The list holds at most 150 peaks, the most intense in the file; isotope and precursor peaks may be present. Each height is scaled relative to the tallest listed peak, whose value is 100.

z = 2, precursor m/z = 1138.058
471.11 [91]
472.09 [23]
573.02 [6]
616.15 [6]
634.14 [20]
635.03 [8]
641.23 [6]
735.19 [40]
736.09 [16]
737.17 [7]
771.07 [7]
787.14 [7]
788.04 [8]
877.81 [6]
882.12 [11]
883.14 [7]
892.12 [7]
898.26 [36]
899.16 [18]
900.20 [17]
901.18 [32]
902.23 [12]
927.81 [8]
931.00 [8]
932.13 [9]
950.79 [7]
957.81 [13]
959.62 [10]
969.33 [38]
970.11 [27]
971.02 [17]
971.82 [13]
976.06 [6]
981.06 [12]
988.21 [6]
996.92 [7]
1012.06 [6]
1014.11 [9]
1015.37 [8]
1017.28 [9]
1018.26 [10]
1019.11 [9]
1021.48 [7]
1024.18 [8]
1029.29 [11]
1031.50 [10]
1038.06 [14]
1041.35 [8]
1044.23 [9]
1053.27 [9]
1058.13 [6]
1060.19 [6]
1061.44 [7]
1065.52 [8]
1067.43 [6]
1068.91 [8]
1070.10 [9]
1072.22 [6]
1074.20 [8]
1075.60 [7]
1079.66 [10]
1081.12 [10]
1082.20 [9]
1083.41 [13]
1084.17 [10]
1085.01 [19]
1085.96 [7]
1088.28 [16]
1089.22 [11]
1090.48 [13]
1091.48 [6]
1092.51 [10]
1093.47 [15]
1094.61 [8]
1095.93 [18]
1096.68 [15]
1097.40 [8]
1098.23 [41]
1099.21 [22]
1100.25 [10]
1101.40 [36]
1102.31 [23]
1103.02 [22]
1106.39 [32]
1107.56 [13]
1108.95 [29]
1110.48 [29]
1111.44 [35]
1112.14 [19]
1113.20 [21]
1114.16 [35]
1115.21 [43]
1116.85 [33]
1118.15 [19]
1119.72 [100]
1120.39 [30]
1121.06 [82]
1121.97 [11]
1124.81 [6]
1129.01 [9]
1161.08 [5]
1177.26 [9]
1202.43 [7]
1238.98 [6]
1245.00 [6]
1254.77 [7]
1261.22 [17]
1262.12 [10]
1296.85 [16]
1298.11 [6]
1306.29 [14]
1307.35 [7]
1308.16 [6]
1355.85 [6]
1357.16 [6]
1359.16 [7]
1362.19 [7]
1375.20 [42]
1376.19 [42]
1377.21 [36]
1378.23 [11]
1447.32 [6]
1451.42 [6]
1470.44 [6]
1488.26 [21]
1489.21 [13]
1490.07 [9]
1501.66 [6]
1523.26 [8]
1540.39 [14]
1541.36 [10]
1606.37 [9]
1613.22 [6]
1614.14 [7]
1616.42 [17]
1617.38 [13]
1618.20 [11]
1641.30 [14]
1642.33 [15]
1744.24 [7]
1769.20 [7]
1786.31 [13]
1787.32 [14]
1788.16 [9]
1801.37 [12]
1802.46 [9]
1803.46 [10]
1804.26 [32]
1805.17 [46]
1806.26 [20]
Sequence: LSC[+57.0215]LGQQINYEAYTYPVQK
Probability correct: 99%
Elemental formula: C102H155N25O32S; Calculated mass: 2274.0991 Da; Intensity explained: 27%; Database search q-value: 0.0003
Assignments: 471.11 [y4] | 472.09 [y4 iso1] | 616.15 [y5-H2O] | 634.14 [y5] | 635.03 [y5 iso1] | 641.23 [b6-H2O] | 735.19 [y6] | 736.09 [y6 iso1] | 787.14 [b7] | 882.12 [b8-H2O] | 898.26 [y7] | 899.16 [y7 iso1] | 901.18 [y15(2+)] | 957.81 [y16(2+)] | 969.33 [y8] | 1038.06 [y17(2+)] | 1098.23 [y9] | 1099.21 [y9 iso1] | 1129.01 [p-H2O(2+)] | 1177.26 [b10] | 1306.29 [b11] | 1307.35 [b11 iso1] | 1375.20 [y11] | 1376.19 [y11 iso1] | 1470.44 [y12-H2O] | 1540.39 [b13] | 1541.36 [b13 iso1] | 1616.42 [y13] | 1617.38 [y13 iso1]

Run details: Protease for the digest: trypsin. Which fragmentation method? CID. Fragments were measured at unit resolution, so match them within 0.5 m/z.